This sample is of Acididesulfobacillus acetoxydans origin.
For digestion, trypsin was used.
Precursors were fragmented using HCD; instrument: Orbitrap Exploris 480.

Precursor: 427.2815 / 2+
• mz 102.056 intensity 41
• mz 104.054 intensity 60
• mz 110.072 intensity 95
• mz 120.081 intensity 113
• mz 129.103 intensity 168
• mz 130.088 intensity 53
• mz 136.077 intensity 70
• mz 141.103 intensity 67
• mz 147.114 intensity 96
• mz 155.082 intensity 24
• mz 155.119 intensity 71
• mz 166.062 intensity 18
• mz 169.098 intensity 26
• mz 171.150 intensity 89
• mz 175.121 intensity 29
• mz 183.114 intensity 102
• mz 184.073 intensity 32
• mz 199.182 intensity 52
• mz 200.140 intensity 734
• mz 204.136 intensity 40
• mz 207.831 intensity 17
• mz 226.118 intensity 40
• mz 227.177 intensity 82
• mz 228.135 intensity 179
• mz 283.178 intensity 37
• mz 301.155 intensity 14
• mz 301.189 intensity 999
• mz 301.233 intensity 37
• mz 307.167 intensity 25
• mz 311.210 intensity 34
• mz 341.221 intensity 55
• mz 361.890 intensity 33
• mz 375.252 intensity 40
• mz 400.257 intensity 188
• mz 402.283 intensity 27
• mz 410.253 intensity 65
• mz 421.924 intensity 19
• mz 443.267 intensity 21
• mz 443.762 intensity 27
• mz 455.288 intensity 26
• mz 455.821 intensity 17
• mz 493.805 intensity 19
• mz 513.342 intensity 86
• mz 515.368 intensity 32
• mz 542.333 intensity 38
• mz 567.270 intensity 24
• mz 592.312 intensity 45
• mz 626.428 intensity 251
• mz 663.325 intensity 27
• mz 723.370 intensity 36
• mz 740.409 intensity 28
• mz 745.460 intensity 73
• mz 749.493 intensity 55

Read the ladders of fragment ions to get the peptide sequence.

A precursor at m/z 427.2815 with charge 2+ means a neutral mass of 852.548 Da.

y fragments, read from the C-terminus, starting with one water and one proton (19.018):
y1 147.114: +128.096 = K
y2 204.136: +57.022 = G
y3 301.189: +97.053 = P
y4 400.257: +99.068 = V
y5 513.342: +113.085 = L/I
y6 626.428: +113.086 = L/I
From: last y ion; to: whole peptide (MH+); difference: 227.13 = a gap that could be A + R, or L/I + N, or Q + V

Starting from a proton (1.007), the b series reads from the N-terminus:
b2 228.135: +227.128 = a gap that could be A + R, or L/I + N, or Q + V
b3 341.221: +113.086 = L/I

Sequence with mass gaps: <gap 227.128>LLVPGK. Mass does not tell L from I, so L stands for either.

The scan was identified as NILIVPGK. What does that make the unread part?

227.128 = NI (calculated 227.127)
Peptide mass: 852.543 Da (calculated).

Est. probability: 0.99
Interpreted peaks:
129.103	y1-H2O
130.088	y1-NH3
147.114	y1
155.082	internal-PG
199.182	internal-IL-CO
200.140	a2
204.136	y2
227.177	internal-IL
228.135	b2
283.178	y3-H2O
301.189	y3
341.221	b3
400.257	y4
513.342	y5
626.428	y6